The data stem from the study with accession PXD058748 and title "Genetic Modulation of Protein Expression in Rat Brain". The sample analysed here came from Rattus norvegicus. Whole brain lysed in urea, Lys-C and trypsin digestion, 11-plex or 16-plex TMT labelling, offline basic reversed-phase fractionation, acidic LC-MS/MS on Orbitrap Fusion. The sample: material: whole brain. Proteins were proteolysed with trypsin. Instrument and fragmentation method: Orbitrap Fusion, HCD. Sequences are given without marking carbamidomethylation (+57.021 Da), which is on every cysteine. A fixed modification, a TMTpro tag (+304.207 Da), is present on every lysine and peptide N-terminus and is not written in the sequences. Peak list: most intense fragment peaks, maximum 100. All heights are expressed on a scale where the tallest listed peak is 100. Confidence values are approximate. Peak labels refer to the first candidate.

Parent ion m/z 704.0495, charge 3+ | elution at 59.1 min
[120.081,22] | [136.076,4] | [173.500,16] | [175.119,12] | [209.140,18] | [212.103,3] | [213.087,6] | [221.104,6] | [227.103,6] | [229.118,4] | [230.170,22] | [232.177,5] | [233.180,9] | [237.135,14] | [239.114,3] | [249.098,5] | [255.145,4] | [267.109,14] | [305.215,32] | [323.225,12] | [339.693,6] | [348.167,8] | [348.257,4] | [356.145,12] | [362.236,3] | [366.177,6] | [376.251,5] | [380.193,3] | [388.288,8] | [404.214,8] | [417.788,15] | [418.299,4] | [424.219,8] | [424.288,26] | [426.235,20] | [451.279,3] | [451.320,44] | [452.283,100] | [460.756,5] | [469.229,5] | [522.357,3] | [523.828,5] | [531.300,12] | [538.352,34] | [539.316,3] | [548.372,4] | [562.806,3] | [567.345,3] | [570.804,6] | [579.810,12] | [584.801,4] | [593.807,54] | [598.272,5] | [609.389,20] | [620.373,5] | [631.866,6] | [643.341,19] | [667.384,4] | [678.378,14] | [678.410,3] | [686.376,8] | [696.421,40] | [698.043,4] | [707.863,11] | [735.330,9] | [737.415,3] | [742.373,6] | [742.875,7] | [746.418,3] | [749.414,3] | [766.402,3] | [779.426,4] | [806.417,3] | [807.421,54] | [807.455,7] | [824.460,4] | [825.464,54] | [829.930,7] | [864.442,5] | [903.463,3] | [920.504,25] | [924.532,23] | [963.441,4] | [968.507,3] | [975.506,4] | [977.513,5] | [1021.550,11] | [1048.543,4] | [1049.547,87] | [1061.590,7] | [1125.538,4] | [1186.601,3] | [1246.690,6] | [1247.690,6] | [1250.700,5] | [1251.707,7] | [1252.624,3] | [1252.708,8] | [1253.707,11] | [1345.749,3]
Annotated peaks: 120.081 [Imm-F], 209.140 [int(HV-CO)], 227.103 [int(PE)], 229.118 [int(VE)], 237.135 [int(HV)], 239.114 [int(EH-CO)], 249.098 [int(EH-H2O)], 267.109 [int(EH)], 305.215 [cleaved tag], 348.167 [int(EHV-H2O)], 356.145 [int(PEE)], 366.177 [int(EHV)], 380.193 [int(LEH)], 424.288 [a1], 451.320 [y1], 452.283 [b1], 469.229 [int(PEEL)], 531.300 [y7^2+], 538.352 [y2], 584.801 [b7-H2O^2+], 593.807 [b7^2+], 598.272 [int(PEELE)], 609.389 [y3], 643.341 [b8^2+], 678.378 [b3], 678.410 [y4-H2O], 696.421 [y4], 698.043 [precursor-H2O^3+], 707.863 [b9^2+], 735.330 [int(PEELEH)], 742.373 [b10-H2O^2+], 742.875 [b10-H2O^2+ isotope], 779.426 [a4], 807.421 [b4], 807.455 [y5-H2O], 825.464 [y5], 829.930 [y12^2+], 920.504 [b5], 924.532 [y6], 1021.550 [a6], 1049.547 [b6], 1061.590 [y7], 1186.601 [b7]
Best hit: FPEELEHVESASK, probability 99%
Modifications: only the fixed ones | Chemical formula: C82[13C]14H150N18[15N]4O30 | Calculated mass: 2109.1239 Da | Precursor error: +1.3 ppm | Observed mass: 2109.127 Da | Order not shown by the fragments: P2-E3